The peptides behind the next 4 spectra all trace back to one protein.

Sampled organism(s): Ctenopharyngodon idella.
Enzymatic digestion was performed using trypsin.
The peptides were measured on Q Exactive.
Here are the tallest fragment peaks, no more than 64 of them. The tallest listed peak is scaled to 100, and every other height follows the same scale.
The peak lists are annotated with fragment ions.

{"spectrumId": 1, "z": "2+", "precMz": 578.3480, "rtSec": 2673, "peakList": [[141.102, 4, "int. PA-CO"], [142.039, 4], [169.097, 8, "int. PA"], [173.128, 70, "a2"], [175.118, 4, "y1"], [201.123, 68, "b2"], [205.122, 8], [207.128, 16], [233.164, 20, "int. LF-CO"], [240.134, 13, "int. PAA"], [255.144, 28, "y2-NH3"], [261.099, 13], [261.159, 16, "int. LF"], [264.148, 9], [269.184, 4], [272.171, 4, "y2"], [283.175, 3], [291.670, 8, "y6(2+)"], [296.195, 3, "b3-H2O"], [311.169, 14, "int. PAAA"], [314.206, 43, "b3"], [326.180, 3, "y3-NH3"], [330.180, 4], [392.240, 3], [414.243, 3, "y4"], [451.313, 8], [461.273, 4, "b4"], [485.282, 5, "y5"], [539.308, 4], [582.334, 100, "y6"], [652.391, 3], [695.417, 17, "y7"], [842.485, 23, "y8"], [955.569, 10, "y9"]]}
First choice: SILFIPAAAPR (99%)

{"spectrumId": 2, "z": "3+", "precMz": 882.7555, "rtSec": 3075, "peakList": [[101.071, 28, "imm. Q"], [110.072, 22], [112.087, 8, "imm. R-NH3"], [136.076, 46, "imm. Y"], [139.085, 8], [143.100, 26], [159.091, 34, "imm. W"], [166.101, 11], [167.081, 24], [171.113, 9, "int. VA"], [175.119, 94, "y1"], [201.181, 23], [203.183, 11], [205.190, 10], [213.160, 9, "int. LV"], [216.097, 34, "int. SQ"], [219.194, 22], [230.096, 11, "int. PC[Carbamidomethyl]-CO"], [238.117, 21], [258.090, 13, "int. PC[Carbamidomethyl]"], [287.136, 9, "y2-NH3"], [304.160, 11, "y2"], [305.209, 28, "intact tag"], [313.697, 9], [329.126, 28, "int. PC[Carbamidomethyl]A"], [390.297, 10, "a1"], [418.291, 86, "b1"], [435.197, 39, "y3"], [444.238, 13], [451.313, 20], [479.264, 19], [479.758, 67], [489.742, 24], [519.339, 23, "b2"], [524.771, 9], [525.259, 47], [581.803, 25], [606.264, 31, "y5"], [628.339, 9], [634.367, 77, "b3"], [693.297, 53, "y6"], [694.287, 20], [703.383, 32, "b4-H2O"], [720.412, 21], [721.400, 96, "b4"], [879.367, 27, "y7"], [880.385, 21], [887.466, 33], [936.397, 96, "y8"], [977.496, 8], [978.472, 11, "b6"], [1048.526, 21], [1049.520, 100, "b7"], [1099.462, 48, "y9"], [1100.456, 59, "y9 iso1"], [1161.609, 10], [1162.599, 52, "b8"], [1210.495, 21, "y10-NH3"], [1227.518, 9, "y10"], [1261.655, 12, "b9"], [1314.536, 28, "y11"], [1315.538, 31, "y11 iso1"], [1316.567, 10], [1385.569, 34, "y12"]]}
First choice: [iTRAQ8plex]-LTN[Deamidated]SPC[Carbamidomethyl]ALVASQYGWSGNMER (99%)

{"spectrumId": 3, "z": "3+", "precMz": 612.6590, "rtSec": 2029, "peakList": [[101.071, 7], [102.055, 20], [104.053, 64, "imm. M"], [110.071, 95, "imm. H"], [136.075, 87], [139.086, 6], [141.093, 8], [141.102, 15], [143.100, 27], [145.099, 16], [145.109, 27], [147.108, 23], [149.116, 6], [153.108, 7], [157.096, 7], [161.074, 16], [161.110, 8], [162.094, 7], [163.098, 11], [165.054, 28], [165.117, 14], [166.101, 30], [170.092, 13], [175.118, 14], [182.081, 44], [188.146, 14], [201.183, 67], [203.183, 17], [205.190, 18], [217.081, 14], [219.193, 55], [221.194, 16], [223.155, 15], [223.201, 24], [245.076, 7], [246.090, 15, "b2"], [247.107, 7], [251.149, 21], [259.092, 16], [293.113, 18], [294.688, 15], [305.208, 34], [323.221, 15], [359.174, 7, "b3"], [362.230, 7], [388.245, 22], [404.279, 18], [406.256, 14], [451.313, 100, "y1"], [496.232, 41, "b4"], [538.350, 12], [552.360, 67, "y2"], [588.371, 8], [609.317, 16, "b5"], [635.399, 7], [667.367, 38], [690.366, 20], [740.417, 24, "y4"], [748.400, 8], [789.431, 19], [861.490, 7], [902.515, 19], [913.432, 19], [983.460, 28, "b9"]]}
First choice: NMLHITDTGIGMTK[iTRAQ8plex] (99%)

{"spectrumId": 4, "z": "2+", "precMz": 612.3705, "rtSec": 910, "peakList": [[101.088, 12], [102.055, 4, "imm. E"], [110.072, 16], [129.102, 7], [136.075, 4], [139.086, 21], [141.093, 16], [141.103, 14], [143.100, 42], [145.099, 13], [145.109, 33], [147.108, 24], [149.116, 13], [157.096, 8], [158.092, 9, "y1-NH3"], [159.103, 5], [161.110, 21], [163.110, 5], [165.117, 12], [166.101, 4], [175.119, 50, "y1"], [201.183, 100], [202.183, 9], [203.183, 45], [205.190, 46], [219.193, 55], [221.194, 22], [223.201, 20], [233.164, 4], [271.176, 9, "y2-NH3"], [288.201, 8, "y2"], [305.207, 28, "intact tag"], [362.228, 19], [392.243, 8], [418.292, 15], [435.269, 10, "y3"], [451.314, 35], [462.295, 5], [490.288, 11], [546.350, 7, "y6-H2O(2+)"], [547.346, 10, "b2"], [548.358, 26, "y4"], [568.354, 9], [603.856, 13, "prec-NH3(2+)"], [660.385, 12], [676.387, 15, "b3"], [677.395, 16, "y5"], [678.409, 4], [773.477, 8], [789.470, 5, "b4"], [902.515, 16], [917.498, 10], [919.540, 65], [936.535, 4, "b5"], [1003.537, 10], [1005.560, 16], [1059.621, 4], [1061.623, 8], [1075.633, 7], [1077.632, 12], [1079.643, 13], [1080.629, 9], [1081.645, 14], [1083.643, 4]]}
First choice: NK[iTRAQ8plex]EIFLR (99%)

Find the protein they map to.
Endoplasmin (Hsp90, D2KQI8).

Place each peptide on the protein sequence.
NKEIFLR (96-102), NMLHITDTGIGMTK (143-156), SILFIPAAAPR (386-396), LTNSPCALVASQYGWSGNMER (641-661).

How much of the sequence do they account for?
Sequence coverage: 53/798 residues, 7%.